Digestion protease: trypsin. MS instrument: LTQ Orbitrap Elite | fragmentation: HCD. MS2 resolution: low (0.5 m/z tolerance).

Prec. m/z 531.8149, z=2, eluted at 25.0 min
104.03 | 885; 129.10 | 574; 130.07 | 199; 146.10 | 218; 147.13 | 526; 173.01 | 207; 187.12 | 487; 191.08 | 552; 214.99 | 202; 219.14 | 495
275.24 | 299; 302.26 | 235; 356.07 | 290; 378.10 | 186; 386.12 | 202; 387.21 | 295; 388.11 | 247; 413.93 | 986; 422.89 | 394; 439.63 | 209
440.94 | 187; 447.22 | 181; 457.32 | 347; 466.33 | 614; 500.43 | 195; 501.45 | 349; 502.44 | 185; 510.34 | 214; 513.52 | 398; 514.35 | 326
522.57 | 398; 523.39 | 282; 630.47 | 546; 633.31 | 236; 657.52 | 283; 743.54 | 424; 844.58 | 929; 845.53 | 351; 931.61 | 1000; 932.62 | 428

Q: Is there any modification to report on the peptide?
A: No, nothing to report.

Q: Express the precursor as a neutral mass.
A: 1061.615 Da, obtained as 2 × (m/z − 1.00728).

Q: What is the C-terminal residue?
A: Lysine, written K.

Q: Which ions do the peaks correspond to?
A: y1 = 147.13; y2 = 275.24; y4 = 501.45; y5 = 630.47; y6 = 743.54; y7 = 844.58; y7^2+ = 422.89; y8 = 931.61; y8^2+ = 466.33; b2 = 219.14; y1-H2O = 129.10; b3-H2O = 302.26; a2 = 191.08; precursor-H2O^2+ = 522.57; y7 isotope = 845.53; y8 isotope = 932.62

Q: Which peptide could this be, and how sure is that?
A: MSTIELLKK, probability 99%

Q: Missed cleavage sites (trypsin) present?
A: 1 missed: after K8.

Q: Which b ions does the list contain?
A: b2.